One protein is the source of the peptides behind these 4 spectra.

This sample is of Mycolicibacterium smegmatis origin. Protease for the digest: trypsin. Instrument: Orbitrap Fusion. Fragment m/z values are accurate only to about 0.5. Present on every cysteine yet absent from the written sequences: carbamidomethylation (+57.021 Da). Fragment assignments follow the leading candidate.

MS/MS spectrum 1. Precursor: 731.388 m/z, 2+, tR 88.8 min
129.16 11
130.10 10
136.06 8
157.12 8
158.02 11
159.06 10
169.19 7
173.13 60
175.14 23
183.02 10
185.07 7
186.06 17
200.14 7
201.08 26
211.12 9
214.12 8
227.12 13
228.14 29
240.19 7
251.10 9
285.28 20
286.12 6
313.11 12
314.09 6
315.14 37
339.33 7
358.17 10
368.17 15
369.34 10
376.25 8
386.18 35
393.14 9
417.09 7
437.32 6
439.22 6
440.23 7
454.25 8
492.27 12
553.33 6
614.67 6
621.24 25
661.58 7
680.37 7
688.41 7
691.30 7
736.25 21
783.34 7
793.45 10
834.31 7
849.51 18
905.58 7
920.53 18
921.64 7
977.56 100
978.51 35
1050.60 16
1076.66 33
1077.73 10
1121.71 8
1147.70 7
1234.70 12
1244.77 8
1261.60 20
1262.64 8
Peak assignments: y1+ (175.14); y3+ (393.14); y4+ (492.27); y5+ (621.24); y6+ (736.25); y7+ (849.51); y8+ (920.53); y9+ (977.56); y10+ (1076.66); y11+ (1147.70); y12+ (1261.60); b2+ (201.08); b3+ (315.14); b4+ (386.18); y1-H2O+ (157.12); y1-NH3+ (158.02); y2-H2O+ (228.14); y3-NH3+ (376.25); b2-H2O+ (183.02); b4-H2O+ (368.17); a2+ (173.13); a4+ (358.17); y8+ isotope (921.64); y9+ isotope (978.51); y10+ isotope (1077.73); y12+ isotope (1262.64)
Candidate: TVNAVGALDEVFAR
Probability correct: 99%

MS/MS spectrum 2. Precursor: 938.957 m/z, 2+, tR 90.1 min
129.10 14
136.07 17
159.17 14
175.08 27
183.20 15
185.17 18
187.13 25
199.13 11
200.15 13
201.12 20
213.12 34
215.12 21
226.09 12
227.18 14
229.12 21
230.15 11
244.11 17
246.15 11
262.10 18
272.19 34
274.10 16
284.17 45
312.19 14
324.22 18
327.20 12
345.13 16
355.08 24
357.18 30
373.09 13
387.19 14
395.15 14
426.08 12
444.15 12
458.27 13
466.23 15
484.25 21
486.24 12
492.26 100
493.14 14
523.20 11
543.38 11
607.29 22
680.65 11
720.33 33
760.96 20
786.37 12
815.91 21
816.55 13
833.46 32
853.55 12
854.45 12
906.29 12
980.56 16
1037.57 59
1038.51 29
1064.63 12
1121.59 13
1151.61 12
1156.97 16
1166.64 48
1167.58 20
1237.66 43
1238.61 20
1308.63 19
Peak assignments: y1+ (175.08); y2+ (272.19); y4+ (492.26); y5+ (607.29); y6+ (720.33); y7+ (833.46); y8+ (980.56); y9+ (1037.57); y10+ (1166.64); y11+ (1237.66); y12+ (1308.63); y14++ (760.96); b2+ (229.12); b3+ (357.18); a2+ (201.12); imm Y (136.07); y4+ isotope (493.14); y9+ isotope (1038.51); y10+ isotope (1167.58); y11+ isotope (1238.61)
Candidate: IDQPDAAEGFILDGYPR
Probability correct: 99%

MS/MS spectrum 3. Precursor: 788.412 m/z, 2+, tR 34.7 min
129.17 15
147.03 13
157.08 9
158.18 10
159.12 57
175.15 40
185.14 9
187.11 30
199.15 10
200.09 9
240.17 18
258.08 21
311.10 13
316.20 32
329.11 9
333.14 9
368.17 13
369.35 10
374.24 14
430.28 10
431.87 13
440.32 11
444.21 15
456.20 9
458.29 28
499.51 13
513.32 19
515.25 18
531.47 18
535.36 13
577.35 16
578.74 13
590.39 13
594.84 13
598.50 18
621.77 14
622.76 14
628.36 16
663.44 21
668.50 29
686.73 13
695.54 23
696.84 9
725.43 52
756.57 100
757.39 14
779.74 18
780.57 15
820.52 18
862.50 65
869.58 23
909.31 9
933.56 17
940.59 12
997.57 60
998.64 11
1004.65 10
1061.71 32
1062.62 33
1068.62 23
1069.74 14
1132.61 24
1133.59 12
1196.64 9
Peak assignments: y1+ (175.15); y4+ (430.28); y5+ (577.35); y7+ (820.52); y8+ (933.56); y9+ (1004.65); y10+ (1061.71); y10++ (531.47); y11+ (1132.61); y13++ (695.54); b2+ (187.11); b3+ (316.20); b4+ (444.21); b5+ (515.25); b8+ (756.57); y1-H2O+ (157.08); a2+ (159.12); precursor-H2O++ (779.74); b8+ isotope (757.39); y11+ isotope (1133.59)
Candidate: SVEQAGALKDM(ox)LAAR
Probability correct: 99%

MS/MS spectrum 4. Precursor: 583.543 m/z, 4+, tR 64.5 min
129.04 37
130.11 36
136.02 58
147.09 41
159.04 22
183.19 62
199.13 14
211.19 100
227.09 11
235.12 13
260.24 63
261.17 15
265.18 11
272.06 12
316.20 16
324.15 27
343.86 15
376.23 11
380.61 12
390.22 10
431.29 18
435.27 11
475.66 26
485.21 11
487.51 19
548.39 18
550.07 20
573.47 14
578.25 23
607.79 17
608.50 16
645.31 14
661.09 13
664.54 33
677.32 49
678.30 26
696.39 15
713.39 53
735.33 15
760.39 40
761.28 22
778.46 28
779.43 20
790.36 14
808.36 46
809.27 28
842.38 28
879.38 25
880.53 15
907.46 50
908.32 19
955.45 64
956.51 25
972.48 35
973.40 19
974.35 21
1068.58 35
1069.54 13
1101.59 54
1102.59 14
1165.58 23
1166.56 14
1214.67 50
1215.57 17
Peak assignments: y1+ (147.09); y2+ (260.24); y7+ (972.48); y8+ (1101.59); y9+ (1214.67); y9++ (607.79); y10++ (664.54); y11+++ (475.66); b4+ (548.39); b5+ (677.32); b6+ (778.46); b7+ (907.46); y7-NH3+ (955.45); b6-H2O+ (760.39); a2+ (235.12); imm Y (136.02); b5+ isotope (678.30); b6-H2O+ isotope (761.28); b7+ isotope (908.32); y7-NH3+ isotope (956.51); y7+ isotope (973.40); y8+ isotope (1102.59); y9+ isotope (1215.57)
Candidate: VYREETEPLLEYYRDDLK
Probability correct: 99%

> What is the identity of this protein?
Adenylate kinase (adk, A0QSH8).

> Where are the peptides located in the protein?
IDQPDAAEGFILDGYPR (72-88), SVEQAGALKDMLAAR (89-103), VYREETEPLLEYYRDDLK (143-160), TVNAVGALDEVFAR (161-174).

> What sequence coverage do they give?
Coverage by residue: 64 of 181 (35%).